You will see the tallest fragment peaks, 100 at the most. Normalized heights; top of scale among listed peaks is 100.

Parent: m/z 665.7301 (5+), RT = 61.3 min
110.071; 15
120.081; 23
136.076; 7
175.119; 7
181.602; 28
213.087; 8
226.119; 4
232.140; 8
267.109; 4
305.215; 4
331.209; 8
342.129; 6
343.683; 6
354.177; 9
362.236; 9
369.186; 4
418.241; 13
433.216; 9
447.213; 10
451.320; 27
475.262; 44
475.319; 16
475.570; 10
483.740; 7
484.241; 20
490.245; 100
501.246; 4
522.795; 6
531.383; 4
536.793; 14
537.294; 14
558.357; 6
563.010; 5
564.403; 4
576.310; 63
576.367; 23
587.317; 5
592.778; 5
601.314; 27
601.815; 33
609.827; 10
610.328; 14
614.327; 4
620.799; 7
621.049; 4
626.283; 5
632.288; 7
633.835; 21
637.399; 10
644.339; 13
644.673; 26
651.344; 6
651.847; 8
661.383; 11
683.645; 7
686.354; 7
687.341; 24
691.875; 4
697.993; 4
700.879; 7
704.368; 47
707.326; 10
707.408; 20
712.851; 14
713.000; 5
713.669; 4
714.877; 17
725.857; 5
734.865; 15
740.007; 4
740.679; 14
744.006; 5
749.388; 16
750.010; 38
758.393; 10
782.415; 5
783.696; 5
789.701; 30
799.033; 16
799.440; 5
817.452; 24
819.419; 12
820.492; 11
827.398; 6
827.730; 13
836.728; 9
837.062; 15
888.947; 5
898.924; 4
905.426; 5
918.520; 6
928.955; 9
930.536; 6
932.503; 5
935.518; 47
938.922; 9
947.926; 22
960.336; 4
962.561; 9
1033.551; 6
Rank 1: [TMTpro]-GLTMLDHEQVSPEDPGAQFLIQTGSVGR and a calcium ion in place of two protons (+37.947 Da), position not fixed by the fragments
How sure: good, 90%
From protein: SUMO-activating enzyme subunit 1 (Sae1, Q9R1T2)
Neutral mass: 3323.614 Da
Fragment ions: H immonium = 110.071, F immonium = 120.081, y1+ = 175.119, internal DP = 213.087, internal PGA = 226.119, y2+ = 232.140, internal HE = 267.109, cleaved tag = 305.215, y3+ = 331.209, y7-H2O++ = 343.683, internal PGAQ = 354.177, b1+ = 362.236, y4+ = 418.241, y5+ = 475.262, b2+ = 475.319, internal PGAQF = 501.246, b7++ = 536.793, b7++ isotope = 537.294, b3-H2O+ = 558.357, y6+ = 576.310, b3+ = 576.367, b8++ = 601.314, b8++ isotope = 601.815, internal PGAQFL = 614.327, y7-H2O+ = 686.354, y7-NH3+ = 687.341, y7+ = 704.368, b4+ = 707.408, b10++ = 714.877, b11-H2O++ = 749.388, b11++ = 758.393, y8-H2O+ = 799.440, y8+ = 817.452, b5+ = 820.492, y17++ = 905.426, y9+ = 930.536, b6+ = 935.518, b14-H2O++ = 938.922, b14++ = 947.926

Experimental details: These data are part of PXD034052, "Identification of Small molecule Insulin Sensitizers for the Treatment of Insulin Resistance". The sample comes from Mus musculus. The sample: multiplex: pooled TMTpro-16plex channels of mixed experimental conditions. Digestion of the proteins employed trypsin. Instrument: Orbitrap Eclipse (fragmentation by HCD).